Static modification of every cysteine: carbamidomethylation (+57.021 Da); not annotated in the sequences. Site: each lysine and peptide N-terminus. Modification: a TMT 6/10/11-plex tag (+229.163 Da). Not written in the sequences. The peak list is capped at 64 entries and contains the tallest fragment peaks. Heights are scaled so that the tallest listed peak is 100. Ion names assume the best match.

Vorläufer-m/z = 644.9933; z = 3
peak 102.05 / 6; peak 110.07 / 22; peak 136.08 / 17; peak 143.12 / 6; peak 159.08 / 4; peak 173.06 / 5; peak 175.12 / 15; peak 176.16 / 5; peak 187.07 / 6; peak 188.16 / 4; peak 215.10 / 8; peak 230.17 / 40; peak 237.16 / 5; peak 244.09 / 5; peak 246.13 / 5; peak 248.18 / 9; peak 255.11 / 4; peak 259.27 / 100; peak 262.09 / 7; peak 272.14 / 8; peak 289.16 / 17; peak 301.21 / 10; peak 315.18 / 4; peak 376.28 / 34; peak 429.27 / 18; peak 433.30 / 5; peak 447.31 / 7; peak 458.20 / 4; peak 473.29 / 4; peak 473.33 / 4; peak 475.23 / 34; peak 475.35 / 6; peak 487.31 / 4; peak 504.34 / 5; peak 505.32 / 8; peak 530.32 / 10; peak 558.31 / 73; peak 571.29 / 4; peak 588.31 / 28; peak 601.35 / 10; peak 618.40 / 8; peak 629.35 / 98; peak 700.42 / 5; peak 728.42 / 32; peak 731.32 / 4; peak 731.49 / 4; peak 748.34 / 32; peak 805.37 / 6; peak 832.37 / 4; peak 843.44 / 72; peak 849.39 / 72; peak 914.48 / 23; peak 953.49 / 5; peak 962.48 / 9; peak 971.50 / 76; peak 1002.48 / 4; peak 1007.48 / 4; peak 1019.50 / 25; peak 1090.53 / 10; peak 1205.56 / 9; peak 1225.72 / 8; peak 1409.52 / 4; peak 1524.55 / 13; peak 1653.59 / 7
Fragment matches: {"y1": 175.12, "y2": 289.16, "y4": 475.23, "y5": 588.31, "y6": 748.34, "y7": 849.39, "y8": 962.48, "y9": 1019.50, "y10": 1090.53, "y11": 1205.56, "b1": 301.21, "b2": 429.27, "b3": 558.31, "b4": 629.35, "b5": 728.42, "b6": 843.44, "b7": 914.48, "b8": 971.50, "y2-NH3": 272.14, "y4-NH3": 458.20, "y5-NH3": 571.29, "y6-NH3": 731.32, "y7-NH3": 832.37, "y9-NH3": 1002.48, "b8-H2O": 953.49, "a3": 530.32, "a4": 601.35, "a5": 700.42, "internal DA-CO": 159.08, "internal DA": 187.07, "internal VD": 215.10, "internal EN": 244.09, "internal TC": 262.09, "imm(E)": 102.05, "tag ion": 230.17}
Sequence: AQEAVDAGITCLGENR (99%)
Molecular formula: C76[13C]4H134N23[15N]O29S
Theoretical neutral mass: 1931.9574 Da
Organism: Bacillus subtilis
Stretches of unproven order: G13-E14

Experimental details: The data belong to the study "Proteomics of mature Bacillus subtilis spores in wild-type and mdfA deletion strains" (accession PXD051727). Source organism: Bacillus subtilis PY79. Recorded for this sample: strain: PY79; material: mature spores; extract: high pH reversed-phase peptide fraction; fraction: 2. Proteins were cut into peptides with trypsin. The mass spectrometer was Orbitrap Fusion.